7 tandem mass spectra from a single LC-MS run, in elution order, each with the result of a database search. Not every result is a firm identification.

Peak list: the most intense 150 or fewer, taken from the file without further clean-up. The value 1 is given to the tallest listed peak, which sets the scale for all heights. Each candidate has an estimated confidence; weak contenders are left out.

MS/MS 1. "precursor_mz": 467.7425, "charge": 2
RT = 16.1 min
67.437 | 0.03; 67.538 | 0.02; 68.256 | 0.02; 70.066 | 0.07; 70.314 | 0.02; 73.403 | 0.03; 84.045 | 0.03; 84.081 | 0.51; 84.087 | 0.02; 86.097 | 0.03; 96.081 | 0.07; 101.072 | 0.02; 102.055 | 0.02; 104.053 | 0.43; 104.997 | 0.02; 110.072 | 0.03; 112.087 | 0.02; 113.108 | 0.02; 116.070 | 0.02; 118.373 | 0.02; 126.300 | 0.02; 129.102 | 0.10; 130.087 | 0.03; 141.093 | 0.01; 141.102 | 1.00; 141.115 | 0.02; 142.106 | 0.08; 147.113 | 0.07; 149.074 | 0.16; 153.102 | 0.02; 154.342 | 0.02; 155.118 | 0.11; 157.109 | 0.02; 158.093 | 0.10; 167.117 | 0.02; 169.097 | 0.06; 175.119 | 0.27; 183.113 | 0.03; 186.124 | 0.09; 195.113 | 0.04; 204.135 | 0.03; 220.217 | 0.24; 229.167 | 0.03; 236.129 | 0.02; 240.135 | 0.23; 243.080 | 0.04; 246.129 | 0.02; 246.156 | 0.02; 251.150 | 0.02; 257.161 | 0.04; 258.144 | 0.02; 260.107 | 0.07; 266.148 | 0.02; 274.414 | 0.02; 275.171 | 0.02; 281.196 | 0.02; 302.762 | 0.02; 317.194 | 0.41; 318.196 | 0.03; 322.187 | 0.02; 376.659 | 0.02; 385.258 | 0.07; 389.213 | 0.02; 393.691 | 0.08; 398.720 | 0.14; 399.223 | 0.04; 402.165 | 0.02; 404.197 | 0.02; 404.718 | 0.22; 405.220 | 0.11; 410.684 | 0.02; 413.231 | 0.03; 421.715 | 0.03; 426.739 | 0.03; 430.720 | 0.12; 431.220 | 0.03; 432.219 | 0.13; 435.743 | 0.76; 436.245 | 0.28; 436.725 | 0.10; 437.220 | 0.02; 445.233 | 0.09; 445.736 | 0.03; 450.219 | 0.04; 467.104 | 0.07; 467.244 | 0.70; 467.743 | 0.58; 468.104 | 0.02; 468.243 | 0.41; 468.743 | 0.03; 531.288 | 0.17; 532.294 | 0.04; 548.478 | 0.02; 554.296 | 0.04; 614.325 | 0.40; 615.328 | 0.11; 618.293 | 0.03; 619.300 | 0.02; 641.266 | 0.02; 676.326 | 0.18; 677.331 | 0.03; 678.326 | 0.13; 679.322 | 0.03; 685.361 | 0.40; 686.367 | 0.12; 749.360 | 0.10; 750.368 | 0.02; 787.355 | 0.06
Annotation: 104.053 M immonium; 112.087 R-NH3 immonium; 157.109 y1-H2O; 158.093 y1-NH3; 175.119 y1; 229.167 a2; 240.135 b2-NH3; 246.156 y2; 257.161 b2; 266.148 y5^2+; 317.194 y3; 318.196 y3 isotope; 404.197 b3; 432.219 y4; 435.743 parent-CH4SO^2+; 436.245 parent-CH4SO^2+ isotope; 467.743 parent^2+; 468.243 parent^2+ isotope; 468.743 parent^2+ 2nd isotope; 531.288 y5; 532.294 y5 isotope; 554.296 b5-CH4SO; 614.325 y6-CH4SO; 615.328 y6-CH4SO isotope; 618.293 b5; 619.300 b5 isotope; 678.326 y6; 685.361 y7-CH4SO; 686.367 y7-CH4SO isotope; 749.360 y7; 750.368 y7 isotope
Ranked matches:
1. K(cam)AM(ox)VDAAR 0.85
2. anything else 0.15

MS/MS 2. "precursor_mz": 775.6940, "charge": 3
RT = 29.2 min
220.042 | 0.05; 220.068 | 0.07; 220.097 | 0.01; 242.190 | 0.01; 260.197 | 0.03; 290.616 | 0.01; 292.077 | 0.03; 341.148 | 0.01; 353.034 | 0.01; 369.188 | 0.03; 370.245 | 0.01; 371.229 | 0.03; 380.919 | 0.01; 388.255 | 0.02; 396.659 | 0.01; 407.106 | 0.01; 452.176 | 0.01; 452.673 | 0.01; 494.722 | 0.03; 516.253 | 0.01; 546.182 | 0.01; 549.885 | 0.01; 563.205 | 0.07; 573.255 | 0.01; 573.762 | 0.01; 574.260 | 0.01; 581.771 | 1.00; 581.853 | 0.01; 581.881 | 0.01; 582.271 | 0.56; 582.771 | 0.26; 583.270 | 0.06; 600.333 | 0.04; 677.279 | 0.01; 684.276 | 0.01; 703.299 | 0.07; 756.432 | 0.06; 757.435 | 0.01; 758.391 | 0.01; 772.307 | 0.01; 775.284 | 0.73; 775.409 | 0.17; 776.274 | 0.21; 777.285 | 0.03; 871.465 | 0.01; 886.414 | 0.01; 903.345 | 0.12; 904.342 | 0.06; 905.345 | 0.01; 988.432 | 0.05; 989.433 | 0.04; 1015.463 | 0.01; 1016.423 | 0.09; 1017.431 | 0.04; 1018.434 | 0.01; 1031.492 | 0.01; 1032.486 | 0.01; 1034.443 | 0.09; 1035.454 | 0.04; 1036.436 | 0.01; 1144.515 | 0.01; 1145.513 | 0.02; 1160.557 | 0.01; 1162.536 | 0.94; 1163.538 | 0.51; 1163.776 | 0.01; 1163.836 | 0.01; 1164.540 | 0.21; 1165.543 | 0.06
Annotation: none made
Ranked matches: no confident match

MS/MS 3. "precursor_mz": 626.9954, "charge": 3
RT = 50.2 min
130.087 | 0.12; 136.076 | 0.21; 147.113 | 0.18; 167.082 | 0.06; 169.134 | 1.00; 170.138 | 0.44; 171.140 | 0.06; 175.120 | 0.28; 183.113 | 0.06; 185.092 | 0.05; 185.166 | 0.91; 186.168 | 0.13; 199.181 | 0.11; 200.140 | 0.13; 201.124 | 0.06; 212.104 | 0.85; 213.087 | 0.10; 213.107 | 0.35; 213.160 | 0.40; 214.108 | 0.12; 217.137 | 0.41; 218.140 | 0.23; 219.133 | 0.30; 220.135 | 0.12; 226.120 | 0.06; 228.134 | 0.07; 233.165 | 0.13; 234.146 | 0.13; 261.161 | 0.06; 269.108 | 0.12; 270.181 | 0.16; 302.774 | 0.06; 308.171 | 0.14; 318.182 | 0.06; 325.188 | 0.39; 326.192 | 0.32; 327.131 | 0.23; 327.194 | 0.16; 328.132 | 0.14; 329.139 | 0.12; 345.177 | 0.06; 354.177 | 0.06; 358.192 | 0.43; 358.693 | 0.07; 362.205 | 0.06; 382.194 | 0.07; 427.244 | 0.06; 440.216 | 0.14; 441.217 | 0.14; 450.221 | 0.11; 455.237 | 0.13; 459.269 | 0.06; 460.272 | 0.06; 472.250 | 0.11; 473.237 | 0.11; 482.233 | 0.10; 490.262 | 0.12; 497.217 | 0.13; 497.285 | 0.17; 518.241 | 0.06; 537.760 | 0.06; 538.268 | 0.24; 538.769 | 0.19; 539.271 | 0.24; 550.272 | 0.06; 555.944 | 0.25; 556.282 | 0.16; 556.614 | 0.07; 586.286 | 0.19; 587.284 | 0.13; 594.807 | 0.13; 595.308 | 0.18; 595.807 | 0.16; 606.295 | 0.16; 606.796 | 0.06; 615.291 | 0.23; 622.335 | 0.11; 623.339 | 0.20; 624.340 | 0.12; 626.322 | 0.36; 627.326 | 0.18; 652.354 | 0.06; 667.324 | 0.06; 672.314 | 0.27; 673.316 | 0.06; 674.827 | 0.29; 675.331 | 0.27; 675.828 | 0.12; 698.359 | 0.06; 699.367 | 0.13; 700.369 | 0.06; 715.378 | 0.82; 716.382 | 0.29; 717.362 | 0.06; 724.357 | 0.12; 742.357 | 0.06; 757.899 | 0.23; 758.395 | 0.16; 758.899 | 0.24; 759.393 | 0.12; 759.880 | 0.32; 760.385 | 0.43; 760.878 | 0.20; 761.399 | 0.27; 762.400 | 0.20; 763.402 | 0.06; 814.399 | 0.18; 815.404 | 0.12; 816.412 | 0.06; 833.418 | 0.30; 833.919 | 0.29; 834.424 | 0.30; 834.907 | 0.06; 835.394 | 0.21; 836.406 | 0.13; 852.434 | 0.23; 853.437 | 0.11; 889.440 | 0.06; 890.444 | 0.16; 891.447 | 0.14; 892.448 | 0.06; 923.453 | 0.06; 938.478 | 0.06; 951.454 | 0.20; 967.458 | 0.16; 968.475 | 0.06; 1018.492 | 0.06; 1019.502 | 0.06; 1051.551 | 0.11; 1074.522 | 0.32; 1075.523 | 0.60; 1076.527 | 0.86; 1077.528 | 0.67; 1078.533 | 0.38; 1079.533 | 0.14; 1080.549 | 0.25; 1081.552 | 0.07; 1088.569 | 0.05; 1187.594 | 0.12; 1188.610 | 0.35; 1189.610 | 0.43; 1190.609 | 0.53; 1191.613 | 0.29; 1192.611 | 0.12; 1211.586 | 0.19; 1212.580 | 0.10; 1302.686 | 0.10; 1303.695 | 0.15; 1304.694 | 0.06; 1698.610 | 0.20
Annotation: 130.087 y1-NH3; 147.113 y1; 185.166 a2; 186.168 a2 isotope; 213.160 b2; 234.146 y2; 308.171 internal GLH; 318.182 internal LFG; 345.177 y3-NH3; 354.177 internal PQQ; 358.192 y6^2+; 358.693 y6^2+ isotope; 362.205 y3; 382.194 internal LHM; 472.250 y4-H2O; 473.237 y4-NH3; 490.262 y4; 497.217 internal HMID; 555.944 y14^3+; 556.282 y14^3+ isotope; 556.614 y14^3+ 2nd isotope; 606.295 y10^2+; 606.796 y10^2+ isotope; 674.827 y11^2+; 675.331 y11^2+ isotope; 675.828 y11^2+ 2nd isotope; 715.378 y6; 716.382 y6 isotope; 758.899 b13^2+; 759.880 y13^2+; 760.385 y13^2+ isotope; 833.418 y14^2+; 833.919 y14^2+ isotope; 834.424 y14^2+ 2nd isotope; 852.434 y7; 853.437 y7 isotope; 967.458 y8; 1080.549 y9; 1081.552 y9 isotope; 1211.586 y10; 1212.580 y10 isotope
Ranked matches:
1. VLFGLHMIDHPQQQSK with an M+1 precursor 0.99

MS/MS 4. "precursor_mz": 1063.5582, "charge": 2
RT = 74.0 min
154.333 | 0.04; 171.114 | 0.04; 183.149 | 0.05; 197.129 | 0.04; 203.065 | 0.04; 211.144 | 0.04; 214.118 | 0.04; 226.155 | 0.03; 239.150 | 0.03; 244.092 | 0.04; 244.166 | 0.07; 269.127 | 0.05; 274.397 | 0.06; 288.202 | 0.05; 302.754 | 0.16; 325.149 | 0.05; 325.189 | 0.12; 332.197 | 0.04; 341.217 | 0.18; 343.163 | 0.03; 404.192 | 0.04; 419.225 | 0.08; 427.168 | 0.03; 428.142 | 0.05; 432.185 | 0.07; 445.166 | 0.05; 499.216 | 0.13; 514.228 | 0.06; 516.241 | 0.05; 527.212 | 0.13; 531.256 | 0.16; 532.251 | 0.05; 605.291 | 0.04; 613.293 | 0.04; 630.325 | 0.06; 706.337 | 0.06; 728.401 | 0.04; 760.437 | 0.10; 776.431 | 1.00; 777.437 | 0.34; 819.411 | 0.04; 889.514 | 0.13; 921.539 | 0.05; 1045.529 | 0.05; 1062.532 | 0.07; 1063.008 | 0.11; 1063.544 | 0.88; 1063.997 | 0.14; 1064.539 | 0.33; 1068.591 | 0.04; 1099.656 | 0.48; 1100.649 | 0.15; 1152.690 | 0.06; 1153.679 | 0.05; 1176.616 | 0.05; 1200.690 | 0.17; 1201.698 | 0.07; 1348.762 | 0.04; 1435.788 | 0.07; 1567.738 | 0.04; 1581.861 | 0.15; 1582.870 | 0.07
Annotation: 183.149 internal PI-CO; 203.065 b2; 211.144 internal PI; 428.142 b5-NH3; 432.185 internal PGNY; 445.166 b5; 527.212 b6-NH3; 531.256 internal PGNYV; 630.325 internal PGNYVV; 776.431 y7; 777.437 y7 isotope; 889.514 y8; 1099.656 y10; 1200.690 y11; 1201.698 y11 isotope; 1581.861 y14; 1582.870 y14 isotope
Ranked matches:
1. SDANGVFSFTPIIPGNYVVK with an M+1 precursor 0.90

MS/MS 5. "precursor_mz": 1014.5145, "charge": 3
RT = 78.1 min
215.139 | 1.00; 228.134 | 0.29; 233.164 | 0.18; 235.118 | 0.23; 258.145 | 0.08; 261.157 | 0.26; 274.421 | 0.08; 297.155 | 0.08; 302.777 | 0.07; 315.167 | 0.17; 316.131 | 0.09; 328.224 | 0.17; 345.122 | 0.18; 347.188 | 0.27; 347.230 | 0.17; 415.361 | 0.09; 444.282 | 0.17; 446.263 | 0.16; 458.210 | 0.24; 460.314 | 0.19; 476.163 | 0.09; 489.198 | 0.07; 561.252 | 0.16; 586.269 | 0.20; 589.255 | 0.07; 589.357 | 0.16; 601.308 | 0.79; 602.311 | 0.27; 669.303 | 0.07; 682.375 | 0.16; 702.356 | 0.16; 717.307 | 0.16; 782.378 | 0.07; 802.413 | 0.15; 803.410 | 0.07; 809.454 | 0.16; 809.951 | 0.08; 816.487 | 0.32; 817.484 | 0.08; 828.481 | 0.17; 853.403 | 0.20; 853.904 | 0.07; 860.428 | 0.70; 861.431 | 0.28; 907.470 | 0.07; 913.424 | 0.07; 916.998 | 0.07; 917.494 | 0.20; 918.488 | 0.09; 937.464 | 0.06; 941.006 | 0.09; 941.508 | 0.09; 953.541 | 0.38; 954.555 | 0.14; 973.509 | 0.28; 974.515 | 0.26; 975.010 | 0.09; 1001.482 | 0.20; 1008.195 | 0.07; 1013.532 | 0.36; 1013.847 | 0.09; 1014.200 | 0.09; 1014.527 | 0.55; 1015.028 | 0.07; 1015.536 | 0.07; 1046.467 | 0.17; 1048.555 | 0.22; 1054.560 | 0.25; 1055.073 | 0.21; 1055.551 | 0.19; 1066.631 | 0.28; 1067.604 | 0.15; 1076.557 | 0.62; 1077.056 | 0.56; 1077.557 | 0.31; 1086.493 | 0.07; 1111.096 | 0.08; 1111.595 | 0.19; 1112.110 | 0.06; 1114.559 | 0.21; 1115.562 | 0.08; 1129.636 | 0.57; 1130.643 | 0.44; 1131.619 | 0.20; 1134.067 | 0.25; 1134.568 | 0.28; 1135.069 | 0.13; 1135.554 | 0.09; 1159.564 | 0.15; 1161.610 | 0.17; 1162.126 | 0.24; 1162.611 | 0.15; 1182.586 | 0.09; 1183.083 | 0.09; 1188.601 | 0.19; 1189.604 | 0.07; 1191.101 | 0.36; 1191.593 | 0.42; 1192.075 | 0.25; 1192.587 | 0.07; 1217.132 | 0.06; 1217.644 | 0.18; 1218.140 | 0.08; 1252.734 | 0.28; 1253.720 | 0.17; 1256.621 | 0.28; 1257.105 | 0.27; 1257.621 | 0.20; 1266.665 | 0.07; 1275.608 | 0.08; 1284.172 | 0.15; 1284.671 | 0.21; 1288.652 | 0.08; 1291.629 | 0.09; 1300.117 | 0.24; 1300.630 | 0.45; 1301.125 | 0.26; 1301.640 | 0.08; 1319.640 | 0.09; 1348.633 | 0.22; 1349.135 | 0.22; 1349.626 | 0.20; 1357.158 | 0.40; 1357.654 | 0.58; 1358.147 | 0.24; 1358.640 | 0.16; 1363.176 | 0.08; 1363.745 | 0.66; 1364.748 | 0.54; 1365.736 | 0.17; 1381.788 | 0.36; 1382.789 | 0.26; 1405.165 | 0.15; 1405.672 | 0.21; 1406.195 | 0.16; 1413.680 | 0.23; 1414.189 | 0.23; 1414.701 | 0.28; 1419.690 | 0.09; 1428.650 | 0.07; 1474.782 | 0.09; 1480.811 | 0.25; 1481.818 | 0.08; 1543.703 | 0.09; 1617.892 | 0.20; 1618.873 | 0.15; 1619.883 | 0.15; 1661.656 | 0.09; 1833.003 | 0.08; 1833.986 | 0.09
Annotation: 215.139 b2; 297.155 internal INS-H2O; 315.167 internal INS; 328.224 b3; 347.230 y3; 460.314 y4; 589.357 y5; 682.375 y12-H2O^2+; 809.454 y14^2+; 809.951 y14^2+ isotope; 816.487 y7; 817.484 y7 isotope; 916.998 y16^2+; 917.494 y16^2+ isotope; 953.541 y8; 1066.631 y9; 1076.557 y19^2+; 1077.056 y19^2+ isotope; 1077.557 y19^2+ 2nd isotope; 1134.067 y20^2+; 1134.568 y20^2+ isotope; 1135.069 y20^2+ 2nd isotope; 1182.586 y21-NH3^2+; 1183.083 y21-NH3^2+ isotope; 1191.101 y21^2+; 1191.593 y21^2+ isotope; 1252.734 y11; 1256.621 y22^2+; 1291.629 y23-NH3^2+; 1300.117 y23^2+; 1300.630 y23^2+ isotope; 1301.125 y23^2+ 2nd isotope; 1348.633 y24-NH3^2+; 1349.135 y24-NH3^2+ isotope; 1349.626 y24-NH3^2+ 2nd isotope; 1357.158 y24^2+; 1357.654 y24^2+ isotope; 1358.147 y24^2+ 2nd isotope; 1358.640 y24^2+ 3rd isotope; 1363.745 y12-H2O; 1364.748 y12-H2O isotope; 1381.788 y12; 1382.789 y12 isotope; 1405.165 y25-NH3^2+; 1405.672 y25-NH3^2+ isotope; 1413.680 y25^2+; 1414.189 y25^2+ isotope; 1414.701 y25^2+ 2nd isotope; 1480.811 y13; 1481.818 y13 isotope; 1617.892 y14; 1833.003 y16
Ranked matches:
1. TIINSMNDGFDSQHVESVLHNLELSLK with an M+1 precursor 0.99

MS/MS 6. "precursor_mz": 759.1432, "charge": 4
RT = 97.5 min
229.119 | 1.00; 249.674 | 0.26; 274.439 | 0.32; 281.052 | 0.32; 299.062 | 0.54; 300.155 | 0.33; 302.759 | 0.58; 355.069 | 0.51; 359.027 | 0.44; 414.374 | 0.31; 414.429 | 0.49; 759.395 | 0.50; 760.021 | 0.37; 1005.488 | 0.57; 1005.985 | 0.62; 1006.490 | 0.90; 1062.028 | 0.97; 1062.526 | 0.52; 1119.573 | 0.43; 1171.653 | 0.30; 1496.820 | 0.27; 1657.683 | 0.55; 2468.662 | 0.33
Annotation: 229.119 b2; 300.155 b3; 1005.488 y17^2+; 1005.985 y17^2+ isotope; 1006.490 y17^2+ 2nd isotope; 1062.028 y18^2+; 1062.526 y18^2+ isotope
Ranked matches:
1. DLANPTALLLSAVMMLRHMELNTYADK with an M+2 precursor 0.55
2. anything else 0.45

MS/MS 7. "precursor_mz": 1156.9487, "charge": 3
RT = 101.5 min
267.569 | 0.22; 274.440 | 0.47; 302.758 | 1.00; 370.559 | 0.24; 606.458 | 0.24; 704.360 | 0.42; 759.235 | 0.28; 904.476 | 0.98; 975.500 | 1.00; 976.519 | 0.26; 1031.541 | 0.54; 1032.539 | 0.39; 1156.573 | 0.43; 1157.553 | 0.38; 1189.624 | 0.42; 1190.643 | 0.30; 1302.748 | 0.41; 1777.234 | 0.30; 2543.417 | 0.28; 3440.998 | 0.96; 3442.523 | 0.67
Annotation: 704.360 y6; 904.476 y8; 975.500 y9; 1189.624 y11; 1302.748 y12
Ranked matches:
1. IQEAQLSNPELPLGSAEQFLLTLASISELEAR with an M+1 precursor 0.55
2. anything else 0.45

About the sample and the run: The sample analysed here came from Drosophila melanogaster. The sample: material: flight muscle. The digesting enzyme was trypsin. Spectra from Q Exactive HF, fragmentation method HCD.